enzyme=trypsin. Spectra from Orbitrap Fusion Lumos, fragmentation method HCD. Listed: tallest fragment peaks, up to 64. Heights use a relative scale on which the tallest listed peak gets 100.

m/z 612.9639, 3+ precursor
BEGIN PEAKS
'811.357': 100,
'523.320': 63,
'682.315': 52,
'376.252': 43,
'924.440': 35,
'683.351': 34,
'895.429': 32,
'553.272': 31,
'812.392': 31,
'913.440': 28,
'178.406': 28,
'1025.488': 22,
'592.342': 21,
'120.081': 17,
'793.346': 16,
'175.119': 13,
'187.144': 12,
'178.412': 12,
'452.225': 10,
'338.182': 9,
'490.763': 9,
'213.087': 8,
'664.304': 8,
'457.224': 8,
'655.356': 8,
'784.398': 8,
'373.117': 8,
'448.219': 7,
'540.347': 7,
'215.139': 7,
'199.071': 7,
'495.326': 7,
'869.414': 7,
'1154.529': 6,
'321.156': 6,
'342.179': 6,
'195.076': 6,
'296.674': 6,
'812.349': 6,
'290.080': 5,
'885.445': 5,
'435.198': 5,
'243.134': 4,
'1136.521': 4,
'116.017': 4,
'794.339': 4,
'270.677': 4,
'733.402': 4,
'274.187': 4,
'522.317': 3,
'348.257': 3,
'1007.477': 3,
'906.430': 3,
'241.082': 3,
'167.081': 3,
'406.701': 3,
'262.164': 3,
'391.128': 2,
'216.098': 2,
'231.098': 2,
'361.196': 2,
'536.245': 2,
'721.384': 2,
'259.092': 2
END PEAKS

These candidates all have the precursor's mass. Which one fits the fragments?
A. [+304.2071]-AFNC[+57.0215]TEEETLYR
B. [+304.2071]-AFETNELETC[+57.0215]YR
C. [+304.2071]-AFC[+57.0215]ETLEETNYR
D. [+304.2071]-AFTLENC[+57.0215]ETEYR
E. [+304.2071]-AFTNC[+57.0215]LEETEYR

Choose C, [+304.2071]-AFC[+57.0215]ETLEETNYR. Counting the matched b and y ions gives 4 for A, 4 for B, 14 for C, 4 for D and 4 for E.

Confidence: 99%
Peak annotations: y6+ 811.357, b2+ 523.320, y5+ 682.315, b1+ 376.252, y7+ 924.440, b3+ 683.351, b5-H2O+ 895.429, y4+ 553.272, b4+ 812.392, b5+ 913.440, y8+ 1025.488, F immonium 120.081, y6-H2O+ 793.346, y1+ 175.119, int(TL-CO) 187.144, y3+ 452.225, y2+ 338.182, int(ET-H2O) 213.087, y5-H2O+ 664.304, a3+ 655.356, a4+ 784.398, int(C[+57.0215]ET-H2O) 373.117, int(TL) 215.139, a2+ 495.326, y9+ 1154.529, y2-NH3+ 321.156, int(C[+57.0215]E) 290.080, a5+ 885.445, y3-NH3+ 435.198, int(LE) 243.134, y9-H2O+ 1136.521, a1+ 348.257, y8-H2O+ 1007.477, y7-H2O+ 906.430, int(EE-H2O) 241.082, int(C[+57.0215]ET) 391.128, int(TN) 216.098, int(ET) 231.098, y4-NH3+ 536.245, int(EE) 259.092